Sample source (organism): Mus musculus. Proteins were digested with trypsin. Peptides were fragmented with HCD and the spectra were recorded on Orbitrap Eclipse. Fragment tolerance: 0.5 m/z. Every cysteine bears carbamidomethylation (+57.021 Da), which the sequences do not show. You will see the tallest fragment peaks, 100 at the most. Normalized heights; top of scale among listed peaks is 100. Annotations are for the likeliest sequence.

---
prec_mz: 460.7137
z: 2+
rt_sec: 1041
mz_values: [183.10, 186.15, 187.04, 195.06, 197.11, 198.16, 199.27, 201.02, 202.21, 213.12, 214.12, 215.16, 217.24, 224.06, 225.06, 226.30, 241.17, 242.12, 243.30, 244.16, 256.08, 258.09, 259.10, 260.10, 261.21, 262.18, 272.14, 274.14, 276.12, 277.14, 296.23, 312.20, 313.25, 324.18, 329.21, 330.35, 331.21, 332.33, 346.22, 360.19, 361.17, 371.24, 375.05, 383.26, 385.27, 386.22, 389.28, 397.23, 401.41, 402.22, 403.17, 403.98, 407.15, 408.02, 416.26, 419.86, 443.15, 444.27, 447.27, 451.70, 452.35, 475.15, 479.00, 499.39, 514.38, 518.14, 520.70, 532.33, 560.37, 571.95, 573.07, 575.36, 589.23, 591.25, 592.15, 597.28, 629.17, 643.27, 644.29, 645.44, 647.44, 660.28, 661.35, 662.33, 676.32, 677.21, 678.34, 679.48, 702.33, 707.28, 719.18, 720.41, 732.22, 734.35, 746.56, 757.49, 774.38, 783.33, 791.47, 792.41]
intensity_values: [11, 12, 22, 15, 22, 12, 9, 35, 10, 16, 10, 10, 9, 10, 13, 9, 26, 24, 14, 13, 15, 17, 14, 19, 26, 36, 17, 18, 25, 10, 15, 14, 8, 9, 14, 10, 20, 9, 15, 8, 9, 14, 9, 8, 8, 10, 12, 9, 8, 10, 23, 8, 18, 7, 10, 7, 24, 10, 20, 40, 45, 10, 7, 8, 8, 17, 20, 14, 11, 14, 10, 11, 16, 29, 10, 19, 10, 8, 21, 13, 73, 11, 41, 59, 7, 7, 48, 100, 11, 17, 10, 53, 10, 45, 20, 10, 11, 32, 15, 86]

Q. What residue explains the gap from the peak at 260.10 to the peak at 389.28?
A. Gap of 129.18 observed, consistent with residue mass 129.04 for glutamate (E).

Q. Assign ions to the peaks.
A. 260.10 -> y(2)+ +LK; 389.28 -> y(3)+ +E; 647.44 -> y(5)+ +EE; 734.35 -> y(6)+ +S; 187.04 -> b(2)+ +DA; 274.14 -> b(3)+ +S; 403.17 -> b(4)+ +E; 532.33 -> b(5)+ +E; 661.35 -> b(6)+ +E; 774.38 -> b(7)+ +L; 256.08 -> b(3)-H2O+; 514.38 -> b(5)-H2O+; 643.27 -> b(6)-H2O+; 451.70 -> p-H2O++; 403.98 -> b(4)+ 13C

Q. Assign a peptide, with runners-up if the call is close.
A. {"DASEEELK": 0.99}

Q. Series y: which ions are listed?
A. y2, y3, y5 and y6.

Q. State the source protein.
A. DnaJ homolog subfamily C member 21 (Dnajc21, E9Q8D0), residues 13 to 20.

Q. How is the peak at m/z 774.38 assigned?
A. It is b(7)+ at m/z 774.38: the first 7 residues (DASEEEL), charge 1+.

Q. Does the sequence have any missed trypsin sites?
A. Missed sites: 0.